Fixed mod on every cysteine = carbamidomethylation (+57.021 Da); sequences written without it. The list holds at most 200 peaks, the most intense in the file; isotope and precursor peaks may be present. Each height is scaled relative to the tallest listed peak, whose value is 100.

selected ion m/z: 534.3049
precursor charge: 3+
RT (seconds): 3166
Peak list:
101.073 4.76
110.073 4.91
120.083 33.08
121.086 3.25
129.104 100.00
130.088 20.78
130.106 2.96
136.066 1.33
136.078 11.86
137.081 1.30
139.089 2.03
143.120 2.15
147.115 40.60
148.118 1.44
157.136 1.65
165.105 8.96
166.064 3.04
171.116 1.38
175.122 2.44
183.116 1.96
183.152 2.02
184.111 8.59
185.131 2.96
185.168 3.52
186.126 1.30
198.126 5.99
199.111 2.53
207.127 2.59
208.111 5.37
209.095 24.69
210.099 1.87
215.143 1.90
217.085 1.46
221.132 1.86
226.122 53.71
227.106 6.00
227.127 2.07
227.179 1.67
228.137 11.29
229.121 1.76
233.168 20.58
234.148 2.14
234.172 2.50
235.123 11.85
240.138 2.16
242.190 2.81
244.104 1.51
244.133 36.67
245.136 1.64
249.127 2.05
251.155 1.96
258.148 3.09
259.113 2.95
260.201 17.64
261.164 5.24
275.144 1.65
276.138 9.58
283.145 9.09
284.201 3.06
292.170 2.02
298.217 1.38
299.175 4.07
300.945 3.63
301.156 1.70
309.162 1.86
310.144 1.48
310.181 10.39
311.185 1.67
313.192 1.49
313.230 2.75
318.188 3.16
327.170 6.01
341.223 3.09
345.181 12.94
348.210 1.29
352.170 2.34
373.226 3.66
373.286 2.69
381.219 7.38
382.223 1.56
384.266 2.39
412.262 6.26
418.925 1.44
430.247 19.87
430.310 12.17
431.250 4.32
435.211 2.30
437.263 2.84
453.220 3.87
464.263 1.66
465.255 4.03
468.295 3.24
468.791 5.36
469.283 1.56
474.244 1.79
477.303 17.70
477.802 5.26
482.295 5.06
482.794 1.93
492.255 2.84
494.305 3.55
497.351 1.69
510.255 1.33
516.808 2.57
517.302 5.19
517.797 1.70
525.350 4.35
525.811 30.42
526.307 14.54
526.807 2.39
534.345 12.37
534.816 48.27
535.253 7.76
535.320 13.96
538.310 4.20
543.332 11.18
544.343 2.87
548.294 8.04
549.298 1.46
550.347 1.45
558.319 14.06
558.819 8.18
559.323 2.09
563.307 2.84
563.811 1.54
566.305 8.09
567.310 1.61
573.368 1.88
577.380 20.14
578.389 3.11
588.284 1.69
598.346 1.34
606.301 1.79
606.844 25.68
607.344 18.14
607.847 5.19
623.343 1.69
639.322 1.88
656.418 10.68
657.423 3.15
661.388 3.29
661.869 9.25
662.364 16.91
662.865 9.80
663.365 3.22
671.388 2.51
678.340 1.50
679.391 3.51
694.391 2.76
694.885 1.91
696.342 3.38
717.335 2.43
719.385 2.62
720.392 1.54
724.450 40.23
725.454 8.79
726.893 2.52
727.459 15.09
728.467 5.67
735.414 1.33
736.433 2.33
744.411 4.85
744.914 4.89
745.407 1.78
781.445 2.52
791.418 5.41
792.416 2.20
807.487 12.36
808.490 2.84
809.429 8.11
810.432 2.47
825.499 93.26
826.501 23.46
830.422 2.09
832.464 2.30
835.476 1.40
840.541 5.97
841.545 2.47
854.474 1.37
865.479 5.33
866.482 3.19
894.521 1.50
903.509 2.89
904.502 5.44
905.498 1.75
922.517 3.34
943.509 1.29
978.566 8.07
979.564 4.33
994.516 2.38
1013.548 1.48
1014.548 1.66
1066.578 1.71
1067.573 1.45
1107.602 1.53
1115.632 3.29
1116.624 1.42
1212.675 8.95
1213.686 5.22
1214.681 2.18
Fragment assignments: y1+ +K at 147.115, y2+ +Y at 310.181, y3+ +A at 381.219, y4+ +I at 494.305, y7+ +EEI at 865.479, y8+ +L at 978.566, y9+ +H at 1115.632, y9++ at 558.319, y10+ +P at 1212.675, y10++ at 606.844, y12++ +FQ at 744.411, b2+ +IF at 261.164, b5+ +QPH at 623.343, b6+ +L at 736.433, b8+ +EE at 994.516, b9+ +I at 1107.602, y1-H2O+ at 129.104, y1-NH3+ at 130.088, y2-H2O+ at 292.170, y11-H2O++ at 661.869, y11-NH3++ at 662.364, a2+ at 233.168, internal IIA at 298.217, internal PHL at 348.210, internal FQPH at 510.255, internal PHLEE at 606.301, internal PHLEEI at 719.385, immonium Q at 101.073, immonium H at 110.073, immonium F at 120.083, immonium Y at 136.078, immonium F isotope at 121.086, y1-H2O+ isotope at 130.106, immonium Y isotope at 137.081, y1+ isotope at 148.118, a2+ isotope at 234.172, y2+ isotope at 311.185, y3+ isotope at 382.223, y9++ isotope at 558.819, y9++ 2nd isotope at 559.323, y10++ isotope at 607.344, y10++ 2nd isotope at 607.847, y11-NH3++ isotope at 662.865, y11-NH3++ 2nd isotope at 663.365, internal PHLEEI isotope at 720.392, y12++ isotope at 744.914, y7+ isotope at 866.482, y8+ isotope at 979.564, y10+ isotope at 1213.686, y10+ 2nd isotope at 1214.681
Possible sequences: {"IFQPHLEEIIAYK": "confident"}
Formula: C77H117N17O20; Calculated monoisotopic mass: 1599.8661 Da; Precursor mass error: +16.7 ppm; Bond coverage: 11 of 12; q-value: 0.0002; Precursor neutral mass: 1599.893 Da
Another precursor seems to contribute: DKTFFGLIK, charge 2, m/z 534.82; its peaks: b2+ at 244.133, y2+ at 260.201, b3+ at 345.181, y3+ at 373.286, y4+ at 430.310, b4+ at 492.255, y5+ at 577.380, b5+ at 639.322, b6+ at 696.342, y6+ at 724.450, b7+ at 809.429, y7+ at 825.499, b8+ at 922.517

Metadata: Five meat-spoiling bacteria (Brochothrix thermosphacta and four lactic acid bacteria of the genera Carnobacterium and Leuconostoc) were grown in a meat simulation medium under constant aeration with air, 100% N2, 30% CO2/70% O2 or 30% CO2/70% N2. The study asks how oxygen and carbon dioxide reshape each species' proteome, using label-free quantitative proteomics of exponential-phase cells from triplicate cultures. The sample: material: bacterial cells; medium: meat simulation medium; time: exponential growth phase. The proteins underwent trypsin digestion. The measurements used Q Exactive HF-X as the mass spectrometer and HCD for fragmentation.